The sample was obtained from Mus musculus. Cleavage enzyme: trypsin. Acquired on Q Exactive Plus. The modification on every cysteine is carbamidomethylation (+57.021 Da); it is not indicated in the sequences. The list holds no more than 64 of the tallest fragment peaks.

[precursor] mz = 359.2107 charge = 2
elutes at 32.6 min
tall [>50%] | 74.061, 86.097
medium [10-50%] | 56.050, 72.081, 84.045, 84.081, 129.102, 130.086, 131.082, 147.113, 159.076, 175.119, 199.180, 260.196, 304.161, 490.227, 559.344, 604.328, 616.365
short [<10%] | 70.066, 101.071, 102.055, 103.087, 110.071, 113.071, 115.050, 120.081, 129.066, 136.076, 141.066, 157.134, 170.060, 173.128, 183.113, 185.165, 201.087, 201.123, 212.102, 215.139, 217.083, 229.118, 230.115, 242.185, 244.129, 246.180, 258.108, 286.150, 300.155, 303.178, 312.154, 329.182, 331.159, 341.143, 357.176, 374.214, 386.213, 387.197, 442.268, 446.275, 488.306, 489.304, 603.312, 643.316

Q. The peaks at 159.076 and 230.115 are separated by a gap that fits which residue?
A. The spacing of 71.039 matches alanine (A), whose residue mass is 71.037.

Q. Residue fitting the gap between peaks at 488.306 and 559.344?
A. Gap of 71.038 observed, consistent with residue mass 71.037 for alanine (A).

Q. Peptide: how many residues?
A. Peptide length = 7 residues.

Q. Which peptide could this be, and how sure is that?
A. TGAEVLK
ID confidence: near certain, 98%

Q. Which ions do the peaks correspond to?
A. 147.11 y1, 260.20 y2, 488.31 y4, 559.34 y5, 616.37 y6, 159.08 b2, 230.12 b3, 129.10 y1-18, 130.09 y1-17, 242.19 y2-18, 141.07 b2-18, 212.10 b3-18, 341.14 b4-18, 74.06 a1, 131.08 a2, 101.07 int. GA-28, 129.07 int. GA, 201.09 int. AE, 201.12 int. EV-28, 229.12 int. EV, 258.11 int. GAE, 300.16 int. AEV, 357.18 int. GAEV, 72.08 V immonium, 84.05 E-18 immonium, 84.08 K-17 immonium, 86.10 L/I immonium, 102.06 E immonium

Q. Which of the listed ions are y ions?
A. y1, y2, y4, y5 and y6.

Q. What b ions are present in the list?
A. b2 and b3.